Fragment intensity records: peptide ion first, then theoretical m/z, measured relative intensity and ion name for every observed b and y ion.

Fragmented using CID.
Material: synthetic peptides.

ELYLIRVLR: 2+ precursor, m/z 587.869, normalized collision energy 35
175.119 (10.0) y1
243.134 (7.0) b2
288.203 (4.0) y2
328.732 (1.0) y5++
385.274 (5.0) y6++
387.271 (11.0) y3
406.197 (8.0) b3
466.806 (17.0) y7++
500.813 (1.0) b8++
519.281 (5.0) b4
523.348 (100.0) y8++
543.373 (6.0) y4
656.457 (6.0) y5
769.541 (3.0) y6
788.466 (5.0) b6
887.535 (8.0) b7
932.604 (4.0) y7
1000.619 (44.0) b8

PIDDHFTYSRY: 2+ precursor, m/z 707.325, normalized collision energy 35
211.144 (4.0) b2
326.171 (15.0) b3
338.182 (4.0) y2
413.690 (2.0) b7++
418.701 (1.0) y6++
425.214 (17.0) y3
441.198 (35.0) b4
487.230 (13.0) y7++
544.743 (14.0) y8++
578.257 (36.0) b5
588.278 (27.0) y4
602.257 (63.0) y9++
616.788 (51.0) b10++
658.799 (30.0) y10++
689.325 (100.0) y5
725.325 (24.0) b6
826.373 (9.0) b7
836.394 (77.0) y6
973.453 (63.0) y7
989.436 (7.0) b8
1076.468 (3.0) b9
1088.480 (22.0) y8
1203.506 (36.0) y9
1316.591 (3.0) y10

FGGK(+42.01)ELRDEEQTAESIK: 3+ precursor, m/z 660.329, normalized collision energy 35
205.097 (5.0) b2
260.197 (1.0) y2
262.119 (4.0) b3
347.229 (10.0) y3
388.711 (2.0) y7++
415.730 (6.0) b7++
432.224 (12.0) b4
473.243 (15.0) b8++
476.271 (11.0) y4
537.764 (13.0) b9++
547.309 (20.0) y5
561.267 (11.0) b5
575.267 (4.0) y10++
602.286 (26.0) b10++
648.356 (57.0) y6
653.318 (29.0) y11++
666.315 (1.0) b11++
674.351 (4.0) b6
709.860 (46.0) y12++
716.839 (8.0) b12++
752.357 (5.0) b13++
774.381 (75.0) y13++
776.415 (25.0) y7
816.879 (11.0) b14++
830.452 (6.0) b7
859.434 (13.0) y14++
860.395 (7.0) b15++
887.945 (94.0) y15++
905.457 (16.0) y8
916.455 (100.0) y16++
945.479 (4.0) b8
1034.500 (4.0) y9
1074.521 (6.0) b9
1149.527 (4.0) y10
1203.564 (6.0) b10
1331.623 (1.0) b11

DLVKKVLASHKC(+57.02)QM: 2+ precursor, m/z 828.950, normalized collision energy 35
278.117 (2.0) y2
328.187 (8.0) b3
438.148 (18.0) y3
456.282 (2.0) b4
537.265 (5.0) y9++
546.332 (3.0) b10++
566.242 (41.0) y4
584.377 (15.0) b5
601.313 (8.0) y10++
610.380 (12.0) b11++
665.360 (44.0) y11++
683.445 (30.0) b6
690.395 (19.0) b12++
703.301 (34.0) y5
714.894 (17.0) y12++
754.424 (100.0) b13++
771.436 (66.0) y13++
790.333 (66.0) y6
796.529 (56.0) b7
861.371 (60.0) y7
867.566 (44.0) b8
954.598 (20.0) b9
974.455 (59.0) y8
1073.523 (64.0) y9
1091.657 (34.0) b10
1201.618 (49.0) y10
1219.752 (49.0) b11
1329.713 (12.0) y11
1379.783 (5.0) b12

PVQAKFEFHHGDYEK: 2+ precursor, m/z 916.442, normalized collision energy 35
325.187 (18.0) b3
396.224 (16.0) b4
400.719 (2.0) b7++
439.219 (29.0) y3
443.196 (2.0) y7++
474.253 (2.0) b8++
516.730 (2.0) y8++
524.319 (13.0) b5
542.782 (2.0) b9++
554.246 (5.0) y4
581.252 (1.0) y9++
611.267 (37.0) y5
639.823 (3.0) b11++
654.786 (10.0) y10++
671.388 (14.0) b6
697.336 (12.0) b12++
718.833 (3.0) y11++
748.326 (51.0) y6
754.352 (8.0) y12++
778.868 (15.0) b13++
800.430 (39.0) b7
818.381 (15.0) y13++
843.389 (100.0) b14++
867.915 (12.0) y14++
885.385 (40.0) y7
947.499 (17.0) b8
1032.453 (36.0) y8
1084.557 (43.0) b9
1161.496 (29.0) y9
1221.616 (37.0) b10
1278.638 (7.0) b11
1308.564 (62.0) y10
1393.665 (41.0) b12
1436.659 (15.0) y11
1507.696 (14.0) y12
1556.728 (3.0) b13
1685.771 (1.0) b14

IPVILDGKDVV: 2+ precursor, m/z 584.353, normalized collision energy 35
211.144 (9.0) b2
217.155 (3.0) y2
259.153 (1.0) y5++
310.213 (24.0) b3
316.666 (2.0) y6++
418.766 (2.0) b8++
423.297 (28.0) b4
429.750 (2.0) y8++
460.277 (4.0) y4
476.279 (16.0) b9++
479.284 (4.0) y9++
517.298 (24.0) y5
525.813 (100.0) b10++
527.811 (46.0) y10++
536.381 (21.0) b5
632.325 (22.0) y6
651.408 (15.0) b6
708.429 (4.0) b7
745.409 (37.0) y7
836.524 (9.0) b8
858.493 (27.0) y8
951.551 (15.0) b9
957.562 (16.0) y9
1050.619 (20.0) b10
1054.614 (6.0) y10

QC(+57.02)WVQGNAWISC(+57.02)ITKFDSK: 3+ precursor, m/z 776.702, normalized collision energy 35
234.145 (4.0) y2
289.096 (4.0) b2
349.172 (2.0) y3
475.176 (2.0) b3
496.240 (3.0) y4
499.752 (2.0) y8++
543.268 (8.0) y9++
574.244 (4.0) b4
599.810 (5.0) y10++
624.335 (3.0) y5
692.850 (10.0) y11++
702.303 (5.0) b5
725.383 (9.0) y6
728.369 (8.0) y12++
759.324 (20.0) b6
785.390 (4.0) y13++
813.901 (100.0) y14++
838.467 (4.0) y7
877.930 (94.0) y15++
916.932 (2.0) b15++
927.464 (54.0) y16++
944.404 (3.0) b8
990.466 (2.0) b16++
998.498 (5.0) y8
1020.504 (50.0) y17++
1047.980 (5.0) b17++
1085.530 (9.0) y9
1091.496 (5.0) b18++
1100.519 (2.0) y18++
1198.614 (4.0) y10
1384.693 (1.0) y11

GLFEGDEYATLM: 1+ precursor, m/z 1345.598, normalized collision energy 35
619.272 (4.8) b6
748.315 (9.5) b7
911.378 (15.9) b8
982.415 (25.4) b9
1083.463 (36.5) b10
1175.493 (4.8) y10
1196.547 (100.0) b11

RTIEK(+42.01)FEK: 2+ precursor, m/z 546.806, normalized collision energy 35
258.156 (18.0) b2
276.155 (9.0) y2
335.698 (8.0) b5++
371.240 (7.0) b3
409.232 (2.0) b6++
423.224 (16.0) y3
473.753 (4.0) b7++
500.283 (46.0) b4
593.329 (33.0) y4
670.388 (58.0) b5
722.372 (6.0) y5
817.457 (67.0) b6
835.456 (5.0) y6
936.504 (10.0) y7
946.499 (100.0) b7

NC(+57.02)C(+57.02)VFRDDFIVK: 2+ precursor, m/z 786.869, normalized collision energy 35
246.181 (14.0) y2
275.081 (5.0) b2
359.265 (6.0) y3
419.178 (1.0) b6++
435.112 (4.0) b3
506.334 (50.0) y4
520.282 (1.0) y8++
534.180 (25.0) b4
607.740 (33.0) b9++
621.361 (27.0) y5
649.832 (14.0) y10++
664.282 (17.0) b10++
681.248 (4.0) b5
713.816 (4.0) b11++
729.847 (5.0) y11++
736.388 (6.0) y6
837.349 (9.0) b6
892.489 (6.0) y7
952.376 (42.0) b7
1039.557 (9.0) y8
1067.403 (100.0) b8
1138.625 (4.0) y9
1214.472 (50.0) b9
1298.656 (6.0) y10
1327.556 (84.0) b10
1426.624 (52.0) b11

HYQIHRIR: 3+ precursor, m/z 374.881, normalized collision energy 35
175.119 (7.0) y1
288.203 (2.0) y2
291.185 (2.0) y4++
301.130 (6.0) b2
340.169 (2.0) b5++
347.727 (3.0) y5++
411.756 (22.0) y6++
418.220 (6.0) b6++
474.762 (4.0) b7++
493.288 (100.0) y7++
542.272 (1.0) b4

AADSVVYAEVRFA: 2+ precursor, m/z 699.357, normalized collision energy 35
237.123 (15.0) y2
258.108 (1.0) b3
345.140 (2.0) b4
393.224 (19.0) y3
444.209 (12.0) b5
492.293 (15.0) y4
527.290 (1.0) y9++
543.277 (15.0) b6
570.806 (1.0) y10++
581.299 (100.0) b11++
621.336 (16.0) y5
628.320 (3.0) y11++
654.833 (50.0) b12++
663.838 (7.0) y12++
692.373 (12.0) y6
706.341 (2.0) b7
777.378 (10.0) b8
855.436 (27.0) y7
906.420 (11.0) b9
954.504 (34.0) y8
1005.489 (14.0) b10
1053.573 (2.0) y9
1161.590 (56.0) b11

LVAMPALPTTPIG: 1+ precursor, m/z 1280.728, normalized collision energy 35
387.224 (2.0) y4
512.290 (3.0) b5
583.327 (9.0) b6
585.324 (74.0) y6
696.411 (53.0) b7
698.408 (19.0) y7
793.464 (8.0) b8
866.498 (63.0) y9
894.512 (6.0) b9
995.559 (100.0) b10
997.539 (33.0) y10
1068.576 (14.0) y11
1092.612 (2.0) b11
1205.696 (23.0) b12